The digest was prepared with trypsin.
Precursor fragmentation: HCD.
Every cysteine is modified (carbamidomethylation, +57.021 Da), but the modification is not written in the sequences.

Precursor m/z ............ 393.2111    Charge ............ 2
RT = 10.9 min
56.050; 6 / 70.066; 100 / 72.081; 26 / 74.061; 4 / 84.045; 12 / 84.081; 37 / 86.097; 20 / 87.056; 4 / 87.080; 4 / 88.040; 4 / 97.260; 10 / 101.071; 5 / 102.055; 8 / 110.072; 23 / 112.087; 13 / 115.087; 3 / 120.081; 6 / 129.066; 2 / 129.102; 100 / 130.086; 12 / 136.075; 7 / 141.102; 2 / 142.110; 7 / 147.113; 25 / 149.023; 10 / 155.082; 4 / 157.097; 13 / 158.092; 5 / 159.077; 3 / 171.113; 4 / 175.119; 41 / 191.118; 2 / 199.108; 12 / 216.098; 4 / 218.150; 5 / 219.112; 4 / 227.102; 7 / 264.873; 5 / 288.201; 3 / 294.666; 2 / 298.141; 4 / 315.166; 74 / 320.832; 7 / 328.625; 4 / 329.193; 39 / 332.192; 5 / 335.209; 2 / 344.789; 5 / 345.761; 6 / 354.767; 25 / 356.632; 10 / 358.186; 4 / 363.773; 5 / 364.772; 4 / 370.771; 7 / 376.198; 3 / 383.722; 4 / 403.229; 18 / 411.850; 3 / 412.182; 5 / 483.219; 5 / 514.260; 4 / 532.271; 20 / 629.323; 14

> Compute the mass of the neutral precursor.
Take the m/z, subtract 1.00728, multiply what remains by 2, and you get 784.408 Da.

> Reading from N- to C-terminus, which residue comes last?
It is lysine (K).

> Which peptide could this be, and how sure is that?
GVPEANAK
Estimated confidence: 0.99

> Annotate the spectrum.
70.07 immonium P; 129.10 a2; 315.17 y6^2+; 84.08 immonium K-NH3; 72.08 immonium V; 147.11 y1; 532.27 y5; 403.23 y4; 629.32 y6; 157.10 b2; 130.09 y1-NH3; 84.05 immonium E-H2O; 199.11 int(PE-CO); 102.06 immonium E; 227.10 int(PE); 412.18 int(PEAN); 332.19 y3; 218.15 y2; 483.22 int(PEANA); 87.06 immonium N; 298.14 int(PEA); 514.26 y5-H2O

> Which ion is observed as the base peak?
The ion immonium P accounts for m/z 70.066: the immonium ion of proline.